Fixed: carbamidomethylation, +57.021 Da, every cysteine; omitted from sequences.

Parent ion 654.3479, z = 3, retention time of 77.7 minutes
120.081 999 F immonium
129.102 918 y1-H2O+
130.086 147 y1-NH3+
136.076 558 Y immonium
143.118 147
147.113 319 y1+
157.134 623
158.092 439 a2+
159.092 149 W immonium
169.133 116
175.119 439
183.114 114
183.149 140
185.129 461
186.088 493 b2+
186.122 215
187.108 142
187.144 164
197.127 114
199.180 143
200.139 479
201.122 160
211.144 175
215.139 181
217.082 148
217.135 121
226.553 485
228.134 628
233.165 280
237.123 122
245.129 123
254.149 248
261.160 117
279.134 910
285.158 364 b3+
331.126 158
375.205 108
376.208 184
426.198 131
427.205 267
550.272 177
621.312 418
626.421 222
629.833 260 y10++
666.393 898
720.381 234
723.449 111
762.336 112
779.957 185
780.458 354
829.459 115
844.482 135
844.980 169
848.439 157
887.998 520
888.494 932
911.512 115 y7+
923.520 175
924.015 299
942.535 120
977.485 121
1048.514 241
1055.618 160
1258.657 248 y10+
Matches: {"NAVFISAPYSHLVTQWK": 0.90}
Chemical formula: C93H137N23O24 | Backbone bonds with an ion: 5 of 16 | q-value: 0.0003 | Protein match: DNA phosphorothioation system restriction enzyme (Ferpe_0564, H9UB05) | Organism: Fervidobacterium pennivorans | Residues the ladder does not order: N1-A2, F4-A7, P8-S10, H11-W16

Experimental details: Sample origin: Fervidobacterium pennivorans DSM 9078. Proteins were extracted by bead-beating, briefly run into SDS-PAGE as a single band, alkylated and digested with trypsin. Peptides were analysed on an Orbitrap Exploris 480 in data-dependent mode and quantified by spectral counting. The sample: strain: DSM 9078; genome: CP003260. Proteins were proteolysed with trypsin. Spectrometer: Orbitrap Exploris 480.